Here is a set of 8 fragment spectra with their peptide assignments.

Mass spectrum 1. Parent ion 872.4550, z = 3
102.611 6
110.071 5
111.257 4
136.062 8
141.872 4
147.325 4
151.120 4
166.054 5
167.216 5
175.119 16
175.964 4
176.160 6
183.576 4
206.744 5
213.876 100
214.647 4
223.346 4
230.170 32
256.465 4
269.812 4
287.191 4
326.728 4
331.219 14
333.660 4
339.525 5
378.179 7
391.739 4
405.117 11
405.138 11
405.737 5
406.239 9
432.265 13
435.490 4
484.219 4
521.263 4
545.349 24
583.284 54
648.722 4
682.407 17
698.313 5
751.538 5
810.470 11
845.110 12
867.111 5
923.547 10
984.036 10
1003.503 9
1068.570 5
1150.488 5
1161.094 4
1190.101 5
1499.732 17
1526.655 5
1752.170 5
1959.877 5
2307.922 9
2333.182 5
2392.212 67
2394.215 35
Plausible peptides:
1) [+229.1629]-TTIHQLTM[+15.9949]QK[+229.1629]EEDTSGYR with an M+3 precursor, confident
Peak assignments: 110.07 [H immonium] | 175.12 [y1+] | 230.17 [cleaved tag] | 331.22 [b1+] | 378.18 [y3-NH3+] | 405.74 [b5++] | 406.24 [b5++ 13C] | 432.27 [b2+] | 545.35 [b3+] | 583.28 [y5+] | 682.41 [b4+] | 698.31 [y6+] | 810.47 [b5+] | 923.55 [b6+]

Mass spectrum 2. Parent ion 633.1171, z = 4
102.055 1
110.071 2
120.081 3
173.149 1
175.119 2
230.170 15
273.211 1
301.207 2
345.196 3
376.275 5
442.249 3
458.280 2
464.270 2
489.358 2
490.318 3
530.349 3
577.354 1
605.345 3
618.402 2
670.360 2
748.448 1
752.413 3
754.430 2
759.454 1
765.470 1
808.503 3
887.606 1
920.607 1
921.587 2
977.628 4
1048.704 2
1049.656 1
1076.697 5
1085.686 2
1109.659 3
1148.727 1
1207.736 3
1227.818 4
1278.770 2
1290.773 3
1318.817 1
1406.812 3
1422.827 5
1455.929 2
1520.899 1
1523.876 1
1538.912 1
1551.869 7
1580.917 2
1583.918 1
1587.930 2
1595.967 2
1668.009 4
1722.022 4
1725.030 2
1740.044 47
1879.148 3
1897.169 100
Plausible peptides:
1) [+229.1629]-K[+229.1629]PVHGVMTNEIIFN[+0.9840]NK[+229.1629], probable
Peak assignments: 102.06 [E immonium] | 110.07 [H immonium] | 120.08 [F immonium] | 230.17 [cleaved tag] | 376.28 [y1+] | 490.32 [y2+] | 605.35 [y3+] | 752.41 [y4+] | 920.61 [b4+] | 977.63 [b5+] | 1048.70 [a6+] | 1076.70 [b6+] | 1207.74 [b7+] | 1290.77 [b8-H2O+] | 1422.83 [b9+] | 1523.88 [a10+] | 1551.87 [b10+]

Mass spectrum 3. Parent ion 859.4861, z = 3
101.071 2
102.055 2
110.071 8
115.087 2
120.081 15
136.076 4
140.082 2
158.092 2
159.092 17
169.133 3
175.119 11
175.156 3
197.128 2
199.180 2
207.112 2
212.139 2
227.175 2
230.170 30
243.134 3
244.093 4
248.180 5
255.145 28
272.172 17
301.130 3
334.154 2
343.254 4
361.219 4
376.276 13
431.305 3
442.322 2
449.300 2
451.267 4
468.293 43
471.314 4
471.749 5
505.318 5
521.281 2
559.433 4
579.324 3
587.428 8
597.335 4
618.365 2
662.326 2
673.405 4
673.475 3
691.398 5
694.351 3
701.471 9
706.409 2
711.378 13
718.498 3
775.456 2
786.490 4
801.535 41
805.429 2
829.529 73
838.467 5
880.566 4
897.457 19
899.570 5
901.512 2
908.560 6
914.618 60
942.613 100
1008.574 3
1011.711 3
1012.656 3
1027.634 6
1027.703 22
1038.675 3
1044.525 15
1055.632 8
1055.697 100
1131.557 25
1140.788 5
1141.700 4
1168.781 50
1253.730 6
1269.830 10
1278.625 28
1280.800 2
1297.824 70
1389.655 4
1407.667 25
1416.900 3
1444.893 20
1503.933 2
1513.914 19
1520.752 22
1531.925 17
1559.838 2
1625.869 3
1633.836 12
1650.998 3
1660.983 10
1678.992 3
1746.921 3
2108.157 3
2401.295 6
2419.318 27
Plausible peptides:
1) [+229.1629]-K[+229.1629]NQLLLEFSFWNEPVPR with an M+1 precursor, probable
Peak assignments: 101.07 [Q immonium] | 102.06 [E immonium] | 120.08 [F immonium] | 158.09 [y1-NH3+] | 159.09 [W immonium] | 169.13 [internal PV-CO] | 175.12 [y1+] | 197.13 [internal PV] | 199.18 [internal LL-CO] | 227.18 [internal LL] | 230.17 [cleaved tag] | 243.13 [internal LE] | 244.09 [internal NE] | 255.15 [y2-NH3+] | 272.17 [y2+] | 301.13 [internal WN] | 334.15 [internal FW] | 451.27 [y4-NH3+] | 468.29 [y4+] | 559.43 [a1+] | 579.32 [y5-H2O+] | 587.43 [b1+] | 597.34 [y5+] | 673.48 [a2+] | 694.35 [y6-NH3+] | 701.47 [b2+] | 711.38 [y6+] | 801.54 [a3+] | 829.53 [b3+] | 897.46 [y7+] | 914.62 [a4+] | 942.61 [b4+] | 1027.70 [a5+] | 1038.68 [b5-NH3+] | 1044.53 [y8+] | 1055.70 [b5+] | 1131.56 [y9+] | 1140.79 [a6+] | 1168.78 [b6+] | 1269.83 [a7+] | 1278.63 [y10+] | 1280.80 [b7-NH3+] | 1297.82 [b7+] | 1389.66 [y11-H2O+] | 1407.67 [y11+] | 1416.90 [a8+] | 1444.89 [b8+] | 1503.93 [a9+] | 1513.91 [b9-H2O+] | 1520.75 [y12+] | 1531.93 [b9+] | 1633.84 [y13+] | 1651.00 [a10+] | 1660.98 [b10-H2O+] | 1678.99 [b10+] | 1746.92 [y14+] | 2108.16 [b13+]

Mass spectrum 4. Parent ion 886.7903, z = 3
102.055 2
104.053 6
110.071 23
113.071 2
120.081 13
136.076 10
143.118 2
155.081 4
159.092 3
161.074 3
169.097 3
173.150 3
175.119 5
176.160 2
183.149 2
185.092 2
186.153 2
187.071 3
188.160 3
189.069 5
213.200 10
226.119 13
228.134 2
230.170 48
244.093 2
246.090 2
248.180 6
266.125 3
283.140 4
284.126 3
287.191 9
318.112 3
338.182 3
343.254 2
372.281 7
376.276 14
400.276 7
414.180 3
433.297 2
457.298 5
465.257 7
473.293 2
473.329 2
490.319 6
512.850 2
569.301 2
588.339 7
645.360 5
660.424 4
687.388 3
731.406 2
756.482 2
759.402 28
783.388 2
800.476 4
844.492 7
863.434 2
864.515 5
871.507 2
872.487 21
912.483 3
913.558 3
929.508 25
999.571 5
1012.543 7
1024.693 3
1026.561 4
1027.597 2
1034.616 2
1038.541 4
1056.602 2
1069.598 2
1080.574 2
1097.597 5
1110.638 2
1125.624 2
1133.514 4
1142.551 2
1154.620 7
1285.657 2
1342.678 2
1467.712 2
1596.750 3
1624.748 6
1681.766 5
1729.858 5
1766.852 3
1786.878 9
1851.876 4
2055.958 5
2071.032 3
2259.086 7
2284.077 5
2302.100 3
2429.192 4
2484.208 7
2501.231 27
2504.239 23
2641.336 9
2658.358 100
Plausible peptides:
1) [+229.1629]-GIGMGNIGPAGMGMEGIGFGINK[+229.1629] + a sodium ion in place of a proton (+21.982 Da) (site open), probable
Peak assignments: 104.05 [M immonium] | 120.08 [F immonium] | 226.12 [internal GPA] | 228.13 [internal GIG] | 230.17 [cleaved tag] | 246.09 [internal GMG] | 283.14 [internal GPAG] | 287.19 [b1+] | 372.28 [a2+] | 376.28 [y1+] | 400.28 [b2+] | 414.18 [internal PAGMG] | 457.30 [b3+] | 473.29 [y2-NH3+] | 490.32 [y2+] | 588.34 [b4+] | 645.36 [b5+] | 660.42 [y4+] | 731.41 [a6+] | 759.40 [b6+] | 844.49 [a7+] | 864.52 [y6+] | 872.49 [b7+] | 912.48 [b8-NH3+] | 929.51 [b8+] | 1026.56 [b9+] | 1034.62 [y8+] | 1069.60 [a10+] | 1080.57 [b10-NH3+] | 1097.60 [b10+] | 1154.62 [b11+] | 1285.66 [b12+] | 1342.68 [b13+] | 1596.75 [a15+] | 1624.75 [b15+] | 1681.77 [b16+] | 1729.86 [y15+] | 1786.88 [y16+] | 1851.88 [b18+] | 2055.96 [b20+] | 2071.03 [y19+] | 2259.09 [y21+] | 2658.36 [precursor+]

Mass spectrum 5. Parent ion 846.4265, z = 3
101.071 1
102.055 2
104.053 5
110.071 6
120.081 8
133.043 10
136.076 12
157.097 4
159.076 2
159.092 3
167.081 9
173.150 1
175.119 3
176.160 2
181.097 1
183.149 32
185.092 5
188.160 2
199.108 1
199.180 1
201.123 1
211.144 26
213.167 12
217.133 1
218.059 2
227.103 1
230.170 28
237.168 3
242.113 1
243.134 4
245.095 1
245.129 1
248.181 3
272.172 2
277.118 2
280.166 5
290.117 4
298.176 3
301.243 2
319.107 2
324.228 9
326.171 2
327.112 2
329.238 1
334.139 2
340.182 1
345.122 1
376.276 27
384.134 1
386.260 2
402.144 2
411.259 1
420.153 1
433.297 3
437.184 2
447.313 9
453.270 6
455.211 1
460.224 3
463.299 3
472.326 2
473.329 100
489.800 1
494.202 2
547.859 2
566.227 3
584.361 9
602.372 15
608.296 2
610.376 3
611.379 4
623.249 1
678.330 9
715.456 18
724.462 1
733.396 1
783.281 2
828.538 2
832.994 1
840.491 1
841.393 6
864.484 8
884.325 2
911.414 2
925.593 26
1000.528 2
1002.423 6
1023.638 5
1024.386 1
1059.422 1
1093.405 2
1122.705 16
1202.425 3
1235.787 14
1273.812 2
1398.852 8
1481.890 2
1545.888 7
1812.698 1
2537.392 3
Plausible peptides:
1) TGMFEGC[+57.0215]TTGC[+57.0215]PSLLPILEPK[+229.1629], confident
Peak assignments: 102.06 [E immonium] | 104.05 [M immonium] | 120.08 [F immonium] | 133.04 [C(cam) immonium] | 157.10 [internal PS-CO] | 159.08 [b2+] | 167.08 [internal PS-H2O] | 183.15 [internal LP-CO] | 185.09 [internal PS] | 199.11 [internal EP-CO] | 201.12 [internal SL] | 211.14 [internal LP] | 218.06 [internal GC[+57.0215]] | 227.10 [internal EP] | 230.17 [cleaved tag] | 237.17 [y2++] | 243.13 [internal LE] | 277.12 [internal FE] | 280.17 [internal PSL-H2O] | 290.12 [b3+] | 298.18 [internal PSL] | 319.11 [internal GC[+57.0215]T] | 324.23 [internal LLP] | 327.11 [internal C[+57.0215]PS-H2O] | 334.14 [internal FEG] | 345.12 [internal C[+57.0215]PS] | 376.28 [y1+] | 402.14 [internal GC[+57.0215]PS] | 411.26 [internal PSLL] | 420.15 [internal GC[+57.0215]TT] | 437.18 [b4+] | 453.27 [internal PILE] | 463.30 [y6++] | 473.33 [y2+] | 566.23 [b5+] | 584.36 [y3-H2O+] | 602.37 [y3+] | 623.25 [b6+] | 715.46 [y4+] | 783.28 [b7+] | 828.54 [y5+] | 884.33 [b8+] | 925.59 [y6+] | 1024.39 [b10-H2O+] | 1202.43 [b11+]

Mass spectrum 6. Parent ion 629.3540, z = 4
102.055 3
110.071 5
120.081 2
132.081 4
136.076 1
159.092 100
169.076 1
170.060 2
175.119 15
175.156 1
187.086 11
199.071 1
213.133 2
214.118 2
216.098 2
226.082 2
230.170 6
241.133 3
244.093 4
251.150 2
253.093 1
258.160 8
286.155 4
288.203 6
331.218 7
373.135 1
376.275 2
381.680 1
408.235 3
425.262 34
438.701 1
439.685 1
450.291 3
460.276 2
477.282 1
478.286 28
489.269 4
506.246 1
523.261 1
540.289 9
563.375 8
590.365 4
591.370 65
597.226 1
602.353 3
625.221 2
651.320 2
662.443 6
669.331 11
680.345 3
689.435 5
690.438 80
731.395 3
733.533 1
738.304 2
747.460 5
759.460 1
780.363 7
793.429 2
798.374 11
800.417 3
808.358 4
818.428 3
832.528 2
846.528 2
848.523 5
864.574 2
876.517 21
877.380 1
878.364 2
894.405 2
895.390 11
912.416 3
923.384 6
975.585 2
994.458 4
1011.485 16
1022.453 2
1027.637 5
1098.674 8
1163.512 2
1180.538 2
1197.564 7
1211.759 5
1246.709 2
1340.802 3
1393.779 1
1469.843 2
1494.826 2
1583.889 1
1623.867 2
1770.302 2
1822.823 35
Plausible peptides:
1) [+229.1629]-MQIESLNEELAYMK[+229.1629]K[+229.1629], probable
Peak assignments: 102.06 [E immonium] | 136.08 [Y immonium] | 230.17 [cleaved tag] | 376.28 [y1+] | 489.27 [b2+] | 602.35 [b3+] | 731.40 [b4+] | 733.53 [y2+] | 800.42 [b5-H2O+] | 818.43 [b5+] | 864.57 [y3+] | 1027.64 [y4+] | 1098.67 [y5+] | 1211.76 [y6+] | 1340.80 [y7+] | 1469.84 [y8+] | 1583.89 [y9+]

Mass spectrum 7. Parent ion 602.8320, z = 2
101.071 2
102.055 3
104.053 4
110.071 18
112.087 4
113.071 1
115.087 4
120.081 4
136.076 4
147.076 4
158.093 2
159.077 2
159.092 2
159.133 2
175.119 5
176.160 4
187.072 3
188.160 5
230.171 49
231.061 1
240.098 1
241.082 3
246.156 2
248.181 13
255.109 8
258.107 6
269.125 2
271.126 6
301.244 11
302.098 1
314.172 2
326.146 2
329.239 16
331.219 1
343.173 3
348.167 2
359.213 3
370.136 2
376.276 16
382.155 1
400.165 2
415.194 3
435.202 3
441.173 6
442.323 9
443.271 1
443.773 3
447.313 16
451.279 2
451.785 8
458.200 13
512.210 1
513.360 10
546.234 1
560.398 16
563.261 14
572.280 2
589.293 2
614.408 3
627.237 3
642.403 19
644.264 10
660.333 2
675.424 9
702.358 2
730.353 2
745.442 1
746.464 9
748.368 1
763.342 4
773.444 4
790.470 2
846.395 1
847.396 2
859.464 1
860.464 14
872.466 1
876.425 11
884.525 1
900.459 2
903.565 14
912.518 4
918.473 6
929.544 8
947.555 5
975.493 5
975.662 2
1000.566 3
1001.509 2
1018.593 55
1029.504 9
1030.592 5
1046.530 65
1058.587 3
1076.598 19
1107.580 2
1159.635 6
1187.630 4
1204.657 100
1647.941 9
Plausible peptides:
1) [+229.1629]-VLAEMREQ, confident
Peak assignments: 101.07 [Q immonium] | 102.06 [E immonium] | 104.05 [M immonium] | 112.09 [R-NH3 immonium] | 147.08 [y1+] | 230.17 [cleaved tag] | 258.11 [y2-H2O+] | 301.24 [a1+] | 329.24 [b1+] | 415.19 [y3-NH3+] | 442.32 [b2+] | 513.36 [b3+] | 546.23 [y4-NH3+] | 563.26 [y4+] | 614.41 [a4+] | 642.40 [b4+] | 763.34 [y6+] | 773.44 [b5+] | 876.43 [y7+] | 912.52 [b6-NH3+] | 929.54 [b6+] | 1030.59 [a7+] | 1058.59 [b7+] | 1204.66 [precursor+]

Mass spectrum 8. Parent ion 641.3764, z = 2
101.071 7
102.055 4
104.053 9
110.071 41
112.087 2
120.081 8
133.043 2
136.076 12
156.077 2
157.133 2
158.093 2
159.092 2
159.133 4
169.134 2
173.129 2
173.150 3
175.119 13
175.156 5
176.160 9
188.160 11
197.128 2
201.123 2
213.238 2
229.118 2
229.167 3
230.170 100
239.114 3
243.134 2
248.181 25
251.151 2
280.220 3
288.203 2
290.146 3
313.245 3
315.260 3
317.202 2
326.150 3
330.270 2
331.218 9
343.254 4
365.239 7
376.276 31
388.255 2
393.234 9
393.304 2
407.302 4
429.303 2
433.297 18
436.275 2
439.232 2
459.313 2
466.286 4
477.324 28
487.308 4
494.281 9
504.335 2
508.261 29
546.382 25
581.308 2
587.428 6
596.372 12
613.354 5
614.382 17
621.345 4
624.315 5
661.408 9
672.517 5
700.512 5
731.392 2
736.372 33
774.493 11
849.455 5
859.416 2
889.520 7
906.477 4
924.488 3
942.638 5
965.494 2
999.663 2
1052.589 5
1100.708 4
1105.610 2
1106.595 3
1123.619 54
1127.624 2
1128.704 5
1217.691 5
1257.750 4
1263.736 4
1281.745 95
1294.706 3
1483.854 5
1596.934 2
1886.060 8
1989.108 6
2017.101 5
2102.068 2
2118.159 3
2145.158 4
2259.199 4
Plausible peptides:
1) [+229.1629]-YDLDLGK[+229.1629], confident
Peak assignments: 136.08 [Y immonium] | 230.17 [cleaved tag] | 365.24 [a1+] | 376.28 [y1+] | 393.23 [b1+] | 433.30 [y2+] | 508.26 [b2+] | 546.38 [y3+] | 621.35 [b3+] | 661.41 [y4+] | 736.37 [b4+] | 774.49 [y5+] | 849.46 [b5+] | 889.52 [y6+] | 906.48 [b6+] | 1281.75 [precursor+]

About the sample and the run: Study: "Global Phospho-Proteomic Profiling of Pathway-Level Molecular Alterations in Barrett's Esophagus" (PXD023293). The sample comes from Homo sapiens. Digestion was done with trypsin. Spectra from Q Exactive HF-X. Processing: isotope clusters collapsed and converted to charge 1; other peaks left as measured.